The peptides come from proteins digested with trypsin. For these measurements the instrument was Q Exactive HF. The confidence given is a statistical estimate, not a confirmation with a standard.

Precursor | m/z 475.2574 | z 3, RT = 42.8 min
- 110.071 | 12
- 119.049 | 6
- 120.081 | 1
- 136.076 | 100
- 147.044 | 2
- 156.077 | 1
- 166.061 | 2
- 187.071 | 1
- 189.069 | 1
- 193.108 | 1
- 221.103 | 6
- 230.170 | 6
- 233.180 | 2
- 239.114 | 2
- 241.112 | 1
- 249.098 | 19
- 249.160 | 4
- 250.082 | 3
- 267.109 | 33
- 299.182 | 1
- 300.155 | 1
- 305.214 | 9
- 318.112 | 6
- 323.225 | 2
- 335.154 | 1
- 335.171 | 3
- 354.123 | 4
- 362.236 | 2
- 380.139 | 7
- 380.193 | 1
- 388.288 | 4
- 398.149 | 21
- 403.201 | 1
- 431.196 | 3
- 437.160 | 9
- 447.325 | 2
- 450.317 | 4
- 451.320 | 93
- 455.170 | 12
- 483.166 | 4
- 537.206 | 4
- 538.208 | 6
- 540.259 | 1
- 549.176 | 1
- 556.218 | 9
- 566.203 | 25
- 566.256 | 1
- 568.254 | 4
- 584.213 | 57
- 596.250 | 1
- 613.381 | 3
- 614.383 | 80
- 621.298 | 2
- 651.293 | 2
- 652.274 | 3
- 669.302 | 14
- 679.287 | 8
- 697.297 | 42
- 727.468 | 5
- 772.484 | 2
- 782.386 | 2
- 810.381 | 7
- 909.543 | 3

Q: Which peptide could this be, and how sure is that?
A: EHMGEILYK(tmtpro)
Certainty: confident, 99%
Could also be: none

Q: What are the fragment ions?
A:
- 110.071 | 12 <immonium H>
- 119.049 | 6 <?>
- 120.081 | 1 <?>
- 136.076 | 100 <immonium Y>
- 147.044 | 2 <?>
- 156.077 | 1 <?>
- 166.061 | 2 <?>
- 187.071 | 1 <int. GE>
- 189.069 | 1 <int. MG>
- 193.108 | 1 <?>
- 221.103 | 6 <?>
- 230.170 | 6 <?>
- 233.180 | 2 <?>
- 239.114 | 2 <a2>
- 241.112 | 1 <?>
- 249.098 | 19 <b2-H2O>
- 249.160 | 4 <?>
- 250.082 | 3 <?>
- 267.109 | 33 <b2>
- 299.182 | 1 <y2-NH3++>
- 300.155 | 1 <int. GEI>
- 305.214 | 9 <whole tag>
- 318.112 | 6 <int. MGE>
- 323.225 | 2 <?>
- 335.154 | 1 <?>
- 335.171 | 3 <?>
- 354.123 | 4 <?>
- 362.236 | 2 <?>
- 380.139 | 7 <b3-H2O>
- 380.193 | 1 <?>
- 388.288 | 4 <?>
- 398.149 | 21 <b3>
- 403.201 | 1 <?>
- 431.196 | 3 <int. MGEI>
- 437.160 | 9 <b4-H2O>
- 447.325 | 2 <?>
- 450.317 | 4 <?>
- 451.320 | 93 <y1>
- 455.170 | 12 <b4>
- 483.166 | 4 <?>
- 537.206 | 4 <?>
- 538.208 | 6 <?>
- 540.259 | 1 <?>
- 549.176 | 1 <?>
- 556.218 | 9 <a5>
- 566.203 | 25 <b5-H2O>
- 566.256 | 1 <?>
- 568.254 | 4 <?>
- 584.213 | 57 <b5>
- 596.250 | 1 <?>
- 613.381 | 3 <?>
- 614.383 | 80 <y2>
- 621.298 | 2 <?>
- 651.293 | 2 <?>
- 652.274 | 3 <?>
- 669.302 | 14 <a6>
- 679.287 | 8 <b6-H2O>
- 697.297 | 42 <b6>
- 727.468 | 5 <y3>
- 772.484 | 2 <?>
- 782.386 | 2 <a7>
- 810.381 | 7 <b7>
- 909.543 | 3 <?>